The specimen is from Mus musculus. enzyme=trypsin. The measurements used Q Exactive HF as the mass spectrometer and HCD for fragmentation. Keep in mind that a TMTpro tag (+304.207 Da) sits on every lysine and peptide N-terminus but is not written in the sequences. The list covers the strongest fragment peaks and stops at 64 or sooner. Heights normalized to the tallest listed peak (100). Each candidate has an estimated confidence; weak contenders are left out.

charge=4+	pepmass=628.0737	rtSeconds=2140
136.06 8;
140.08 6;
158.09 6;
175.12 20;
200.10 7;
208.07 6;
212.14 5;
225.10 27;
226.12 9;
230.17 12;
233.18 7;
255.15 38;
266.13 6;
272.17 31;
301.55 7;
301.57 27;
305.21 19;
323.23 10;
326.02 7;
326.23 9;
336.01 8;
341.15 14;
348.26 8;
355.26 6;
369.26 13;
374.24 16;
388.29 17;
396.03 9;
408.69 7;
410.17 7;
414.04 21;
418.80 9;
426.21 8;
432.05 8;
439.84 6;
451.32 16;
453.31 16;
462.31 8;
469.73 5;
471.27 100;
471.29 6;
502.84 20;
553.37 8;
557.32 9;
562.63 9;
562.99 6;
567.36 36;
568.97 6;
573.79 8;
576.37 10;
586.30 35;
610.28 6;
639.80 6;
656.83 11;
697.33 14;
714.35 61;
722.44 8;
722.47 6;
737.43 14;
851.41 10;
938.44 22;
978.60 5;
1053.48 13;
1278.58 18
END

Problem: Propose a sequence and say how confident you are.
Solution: KVS[Phospho]VEPQDSHQDAQPR
Probability correct: 99%

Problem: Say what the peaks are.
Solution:
y4	471.27
y6	714.35
y2-NH3	255.15
b5-H3PO4(2+)	567.36
y5	586.30
y2	272.17
SH internal	225.10
y8	938.44
y1	175.12
b4-H3PO4(2+)	502.84
tag ion	305.21
y11	1278.58
b3-H3PO4(2+)	453.31
b8-H3PO4(2+)	737.43
y6-NH3	697.33
PQD internal	341.15
y9	1053.48
b1(2+)	369.26
y7	851.41
PQ internal	226.12
b2(2+)	418.80
y7(2+)	426.21
AQ internal	200.10
HQ internal	266.13
y1-NH3	158.09
y11(2+)	639.80
y8(2+)	469.73

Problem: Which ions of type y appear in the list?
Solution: y1, y2, y4, y5, y6, y7, y8, y9 and y11.

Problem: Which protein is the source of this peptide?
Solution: Solute carrier organic anion transporter family member 2B1 (Slco2b1, Q8BXB6), residues 19 to 34.

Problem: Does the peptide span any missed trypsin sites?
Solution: The count is 1, after K1.